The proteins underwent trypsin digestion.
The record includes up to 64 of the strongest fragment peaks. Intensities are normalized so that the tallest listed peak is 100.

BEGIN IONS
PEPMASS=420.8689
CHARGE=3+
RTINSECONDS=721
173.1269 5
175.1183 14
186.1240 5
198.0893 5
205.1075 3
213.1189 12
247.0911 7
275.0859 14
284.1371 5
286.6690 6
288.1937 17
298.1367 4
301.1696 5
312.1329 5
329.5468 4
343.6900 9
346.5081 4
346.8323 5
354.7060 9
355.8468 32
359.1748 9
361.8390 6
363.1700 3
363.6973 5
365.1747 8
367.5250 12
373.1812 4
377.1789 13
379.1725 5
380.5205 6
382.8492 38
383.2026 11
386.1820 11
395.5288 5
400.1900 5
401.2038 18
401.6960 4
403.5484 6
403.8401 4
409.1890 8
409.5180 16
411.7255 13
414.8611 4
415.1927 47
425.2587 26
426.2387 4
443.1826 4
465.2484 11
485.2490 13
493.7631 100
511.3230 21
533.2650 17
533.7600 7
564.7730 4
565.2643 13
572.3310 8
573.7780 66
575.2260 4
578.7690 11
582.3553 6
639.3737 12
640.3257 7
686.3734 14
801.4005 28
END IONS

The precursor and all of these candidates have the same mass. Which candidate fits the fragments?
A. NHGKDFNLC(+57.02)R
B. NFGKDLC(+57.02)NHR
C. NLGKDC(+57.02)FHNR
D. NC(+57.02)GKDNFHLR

It's D: NC(+57.02)GKDNFHLR. Totals of matched b and y ions: 2 for A, 2 for B, 2 for C and 12 for D.

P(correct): 99%
Interpreted peaks:
- 175.1183: y1
- 186.1240: internal GK
- 286.6690: y4^2
- 343.6900: y5^2
- 401.2038: y6^2
- 414.8611: p-H2O^3
- 415.1927: p-NH3^3
- 425.2587: y3
- 465.2484: y7^2
- 485.2490: y8-NH3^2
- 493.7631: y8^2
- 564.7730: y9-H2O^2
- 565.2643: y9-NH3^2
- 572.3310: y4
- 573.7780: y9^2
- 575.2260: b5
- 686.3734: y5
- 801.4005: y6